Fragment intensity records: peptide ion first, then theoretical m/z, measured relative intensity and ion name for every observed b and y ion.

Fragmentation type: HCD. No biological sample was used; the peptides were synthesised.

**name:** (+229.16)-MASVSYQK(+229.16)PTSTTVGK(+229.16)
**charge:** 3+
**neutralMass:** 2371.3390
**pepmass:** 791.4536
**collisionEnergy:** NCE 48
peak_mz	Height	Ion
361.211	99	b1
376.276	28	y1
432.248	76	b2
433.297	67	y2
519.280	100	b3
532.366	24	y3
618.348	37	b4
633.413	13	y4
677.384	15	b8^2+
705.380	49	b5
734.461	5	y5
821.493	8	y6
868.444	11	b6
922.541	5	y7
996.502	17	b7
1019.593	18	y8

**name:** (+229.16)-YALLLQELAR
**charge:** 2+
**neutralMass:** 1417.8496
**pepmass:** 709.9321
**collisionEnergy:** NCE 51
peak_mz	Height	Ion
175.119	63	y1
246.156	10	y2
359.240	14	y3
393.234	65	b1
464.271	98	b2
488.283	7	y4
577.355	100	b3
616.341	4	y5
690.439	51	b4
729.425	2	y6
803.523	9	b5
842.509	2	y7
931.581	2	b6
955.594	1	y8
1026.631	2	y9

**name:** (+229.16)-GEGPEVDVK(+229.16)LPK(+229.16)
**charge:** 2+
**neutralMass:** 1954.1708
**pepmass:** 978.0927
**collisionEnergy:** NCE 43
peak_mz	Height	Ion
287.192	36	b1
376.276	35	y1
416.234	56	b2
473.256	28	b3
473.328	86	y2
570.308	7	b4
586.413	12	y3
699.351	50	b5
798.419	19	b6
913.446	100	b7
943.670	4	y4
1012.515	13	b8

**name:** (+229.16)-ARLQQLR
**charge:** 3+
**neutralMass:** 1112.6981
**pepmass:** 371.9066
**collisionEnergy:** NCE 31
peak_mz	Height	Ion
175.119	100	y1
229.158	17	b2^2+
285.700	3	b3^2+
288.203	28	y2
301.207	20	b1
349.729	13	b4^2+
407.256	4	y6^2+
413.758	53	b5^2+
416.262	36	y3
457.308	4	b2
470.301	24	b6^2+
544.320	25	y4
570.393	10	b3
657.404	16	y5
826.510	5	b5

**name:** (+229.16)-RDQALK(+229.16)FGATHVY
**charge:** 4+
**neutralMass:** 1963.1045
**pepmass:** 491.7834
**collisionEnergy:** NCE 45
peak_mz	Height	Ion
182.081	24	y1
193.639	7	b1^2+
251.153	36	b2^2+
281.150	8	y2
315.182	10	b3^2+
350.701	7	b4^2+
386.271	20	b1
390.917	24	b6^3+
407.243	7	b5^2+
418.208	2	y3
422.247	2	y9^3+
439.940	18	b7^3+
458.947	100	b8^3+
482.626	56	b9^3+
501.298	40	b2
516.308	16	b10^3+
585.872	19	b6^2+
629.357	3	b3
632.866	4	y9^2+
659.406	10	b7^2+
687.917	44	b8^2+
700.394	6	b4
723.435	22	b9^2+
813.478	9	b5

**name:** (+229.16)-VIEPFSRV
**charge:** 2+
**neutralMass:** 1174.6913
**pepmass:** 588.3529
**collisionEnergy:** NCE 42
peak_mz	Height	Ion
118.086	2	y1
274.187	6	y2
329.239	73	b1
361.219	6	y3
442.323	44	b2
508.288	3	y4
529.813	11	b7^2+
571.365	100	b3
605.341	46	y5
668.418	6	b4
734.383	4	y6
815.486	9	b5
847.467	15	y7
902.518	6	b6

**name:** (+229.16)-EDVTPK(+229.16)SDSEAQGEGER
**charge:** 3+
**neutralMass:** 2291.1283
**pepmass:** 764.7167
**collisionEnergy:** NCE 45
peak_mz	Height	Ion
175.119	42	y1
304.162	2	y2
359.213	20	b1
361.183	30	y3
474.240	100	b2
547.247	9	y5
564.837	3	b6^2+
573.308	26	b3
608.353	1	b7^2+
665.866	14	b8^2+
674.356	22	b4
709.382	4	b9^2+
746.343	21	y7
771.409	1	b5
773.904	9	b10^2+
809.422	3	b11^2+
809.897	9	y13^2+
860.421	2	y14^2+
873.452	6	b12^2+
875.385	4	y8
909.955	1	y15^2+
962.417	40	y9
1077.444	5	y10
1164.476	9	y11
1618.787	3	y13

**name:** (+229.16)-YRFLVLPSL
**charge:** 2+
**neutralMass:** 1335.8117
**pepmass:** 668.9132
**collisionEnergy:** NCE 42
peak_mz	Height	Ion
132.102	8	y1
219.134	57	y2
316.187	100	y3
393.234	12	b1
405.247	81	b4^2+
429.271	6	y4
454.781	84	b5^2+
511.323	37	b6^2+
549.335	18	b2
559.850	14	b7^2+
603.366	7	b8^2+
696.403	11	b3
809.487	41	b4
908.556	59	b5
1021.640	21	b6
1205.724	1	b8

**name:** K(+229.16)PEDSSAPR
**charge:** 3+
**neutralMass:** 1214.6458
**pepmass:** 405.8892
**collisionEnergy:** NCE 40
peak_mz	Height	Ion
136.589	2	y2^2+
172.108	3	y3^2+
175.119	100	y1
259.140	2	y5^2+
272.172	47	y2
343.209	18	y3
430.241	42	y4
455.318	27	b2
517.273	67	y5
584.361	7	b3
632.300	34	y6
761.342	24	y7

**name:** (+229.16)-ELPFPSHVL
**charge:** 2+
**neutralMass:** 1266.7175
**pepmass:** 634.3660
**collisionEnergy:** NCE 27
peak_mz	Height	Ion
231.170	2	y2
359.213	2	b1
368.229	7	y3
455.261	2	y4
472.297	6	b2
519.284	84	b7^2+
552.314	11	y5
568.819	100	b8^2+
716.418	22	b4
796.435	2	y7
900.503	19	b6
1037.562	4	b7

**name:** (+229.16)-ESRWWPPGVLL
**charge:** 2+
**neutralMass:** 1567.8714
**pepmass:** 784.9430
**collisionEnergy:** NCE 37
peak_mz	Height	Ion
245.186	36	y2
344.254	13	y3
359.213	12	b1
487.756	21	b5^2+
498.329	15	y5
536.282	44	b6^2+
584.809	13	b7^2+
595.381	94	y6
602.346	22	b3
613.319	100	b8^2+
662.854	80	b9^2+
719.396	35	b10^2+
788.425	14	b4
974.505	32	b5
1210.673	11	y10

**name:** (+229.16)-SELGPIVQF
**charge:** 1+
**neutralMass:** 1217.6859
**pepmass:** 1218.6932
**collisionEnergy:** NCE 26
peak_mz	Height	Ion
294.145	2	y2
317.202	3	b1
393.213	2	y3
446.245	18	b2
559.329	38	b3
603.350	9	y5
616.350	32	b4
660.372	6	y6
713.403	4	b5
773.456	5	y7
826.487	60	b6
902.498	3	y8
925.556	100	b7
1053.614	74	b8